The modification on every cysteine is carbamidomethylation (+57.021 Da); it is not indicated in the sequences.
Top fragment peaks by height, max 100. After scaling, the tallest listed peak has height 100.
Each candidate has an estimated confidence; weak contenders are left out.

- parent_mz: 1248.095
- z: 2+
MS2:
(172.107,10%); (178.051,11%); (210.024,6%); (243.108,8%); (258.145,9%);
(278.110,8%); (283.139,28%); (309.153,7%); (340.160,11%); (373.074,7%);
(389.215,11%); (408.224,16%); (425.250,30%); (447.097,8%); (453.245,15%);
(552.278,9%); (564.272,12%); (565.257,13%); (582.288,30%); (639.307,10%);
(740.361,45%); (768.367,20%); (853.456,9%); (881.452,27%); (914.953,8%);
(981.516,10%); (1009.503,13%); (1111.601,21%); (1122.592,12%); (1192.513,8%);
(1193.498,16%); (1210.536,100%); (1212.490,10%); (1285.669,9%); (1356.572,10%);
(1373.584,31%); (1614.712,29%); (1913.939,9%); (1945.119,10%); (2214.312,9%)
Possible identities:
1) PGQGLEWIGAIYPGNSDTSYNQK (0.99)
Modified residues: none
Chemical formula: C111H163N29O37
Calculated mass: 2494.1765 Da
Matched intensity: 79%
Stretches of unproven order: P1-Q3, G9-A10, P13-D17, N21-K23
Marked peaks: int NQ (243.11); y2-NH3 (258.15); b3 (283.14); b4 (340.16); y3 (389.22); a5 (425.25); b5 (453.25); y4 (552.28); b6-H2O (564.27); b6-NH3 (565.26); b6 (582.29); y5 (639.31); y6 (740.36); b7 (768.37); a8 (853.46); b8 (881.45); a10 (981.52); b10 (1009.50); b11 (1122.59); y11-H2O (1192.51); y11-NH3 (1193.50); y11 (1210.54); b12 (1285.67); y12-NH3 (1356.57); y12 (1373.58); y15 (1614.71)

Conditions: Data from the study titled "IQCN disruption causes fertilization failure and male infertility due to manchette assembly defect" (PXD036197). The specimen is from Mus musculus. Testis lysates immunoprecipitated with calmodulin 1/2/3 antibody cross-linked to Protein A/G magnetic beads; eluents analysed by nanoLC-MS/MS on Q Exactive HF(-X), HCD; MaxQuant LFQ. Conditions of this sample: strain: C57BL/6J; material: testis; time: 8 weeks of age; extract: calmodulin immunoprecipitation eluate. Proteolytic enzyme: trypsin. Tandem mass spectra were obtained on Q Exactive HF. Fragments with a clear isotope pattern were recalculated as singly charged ions.